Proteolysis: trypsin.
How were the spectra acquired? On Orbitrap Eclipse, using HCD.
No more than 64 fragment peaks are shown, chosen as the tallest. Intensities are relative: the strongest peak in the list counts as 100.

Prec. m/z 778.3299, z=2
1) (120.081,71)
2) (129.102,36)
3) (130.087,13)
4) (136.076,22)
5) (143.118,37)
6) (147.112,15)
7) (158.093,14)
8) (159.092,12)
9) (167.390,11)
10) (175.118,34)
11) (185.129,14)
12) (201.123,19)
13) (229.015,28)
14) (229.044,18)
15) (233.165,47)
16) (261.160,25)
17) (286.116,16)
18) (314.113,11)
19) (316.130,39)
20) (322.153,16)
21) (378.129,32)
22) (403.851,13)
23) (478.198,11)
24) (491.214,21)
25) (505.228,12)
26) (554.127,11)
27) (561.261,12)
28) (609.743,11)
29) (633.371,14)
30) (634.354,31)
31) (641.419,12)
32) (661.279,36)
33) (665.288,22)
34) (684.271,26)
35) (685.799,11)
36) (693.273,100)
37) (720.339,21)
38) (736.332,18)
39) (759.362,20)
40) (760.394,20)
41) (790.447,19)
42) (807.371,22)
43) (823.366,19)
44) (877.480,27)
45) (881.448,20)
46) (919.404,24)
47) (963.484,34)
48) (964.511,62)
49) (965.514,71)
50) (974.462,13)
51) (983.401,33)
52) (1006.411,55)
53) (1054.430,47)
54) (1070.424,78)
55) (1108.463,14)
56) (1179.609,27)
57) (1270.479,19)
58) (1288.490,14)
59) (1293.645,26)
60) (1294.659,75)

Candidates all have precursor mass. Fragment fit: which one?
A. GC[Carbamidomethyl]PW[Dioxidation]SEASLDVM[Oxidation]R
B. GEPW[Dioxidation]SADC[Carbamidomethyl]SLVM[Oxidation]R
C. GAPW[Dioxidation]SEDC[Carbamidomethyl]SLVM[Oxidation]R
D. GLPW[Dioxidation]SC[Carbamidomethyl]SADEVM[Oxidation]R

GLPW[Dioxidation]SC[Carbamidomethyl]SADEVM[Oxidation]R, option D.

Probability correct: 0.90
Fragment annotation:
ion	m/z
a2	143.12
y1-NH3	158.09
imm(W)	159.09
y1	175.12
y2	322.15
y11-CH4SO++	661.28
y5	665.29
y11-H2O++	684.27
y11++	693.27
y6	736.33
y7-CH4SO	759.36
y7	823.37
y8	983.40
b9	1006.41
y9	1070.42
y10-H2O	1270.48
y10	1288.49